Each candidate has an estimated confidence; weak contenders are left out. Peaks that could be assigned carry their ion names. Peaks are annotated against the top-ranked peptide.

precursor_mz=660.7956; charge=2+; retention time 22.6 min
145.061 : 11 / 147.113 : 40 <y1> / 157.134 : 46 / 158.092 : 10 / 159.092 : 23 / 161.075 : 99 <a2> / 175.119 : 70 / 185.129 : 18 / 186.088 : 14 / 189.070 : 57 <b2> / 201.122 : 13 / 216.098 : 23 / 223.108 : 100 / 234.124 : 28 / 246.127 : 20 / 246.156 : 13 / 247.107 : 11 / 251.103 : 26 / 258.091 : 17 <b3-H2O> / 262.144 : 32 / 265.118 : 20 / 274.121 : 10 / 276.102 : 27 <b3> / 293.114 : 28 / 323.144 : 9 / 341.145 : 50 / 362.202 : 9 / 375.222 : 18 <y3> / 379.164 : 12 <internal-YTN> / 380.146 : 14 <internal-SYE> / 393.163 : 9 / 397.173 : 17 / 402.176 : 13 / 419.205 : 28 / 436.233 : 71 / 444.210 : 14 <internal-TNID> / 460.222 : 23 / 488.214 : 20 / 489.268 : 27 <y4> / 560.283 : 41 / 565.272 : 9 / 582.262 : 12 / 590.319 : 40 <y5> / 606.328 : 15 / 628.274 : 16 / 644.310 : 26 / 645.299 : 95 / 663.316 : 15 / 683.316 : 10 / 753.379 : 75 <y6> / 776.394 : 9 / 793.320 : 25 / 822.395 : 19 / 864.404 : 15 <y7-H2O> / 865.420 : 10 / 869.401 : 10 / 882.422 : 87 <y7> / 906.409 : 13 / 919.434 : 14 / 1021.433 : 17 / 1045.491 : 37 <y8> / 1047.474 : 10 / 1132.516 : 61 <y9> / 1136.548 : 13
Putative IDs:
  GMSYEYTNIDK	near certain
Formula: C57H85N13O21S
Theoretical neutral mass: 1319.5704 Da
Precursor mass error: +4.8 ppm
Matched intensity: 36%
Bond coverage: 8 of 10
Neutral mass: 1319.577 Da
Order taken from the database: G1-M2, I9-D10

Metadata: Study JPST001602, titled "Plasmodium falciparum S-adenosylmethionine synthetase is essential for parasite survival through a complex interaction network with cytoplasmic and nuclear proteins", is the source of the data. Sample conditions: organism: Plasmodium falciparum; strain: NF54; extract: streptavidin pull-down of biotinylated proteins; method: nanoLC-MS/MS Orbitrap Exploris 480 DDA positive mode. Digest: trypsin. Fragmentation method: HCD.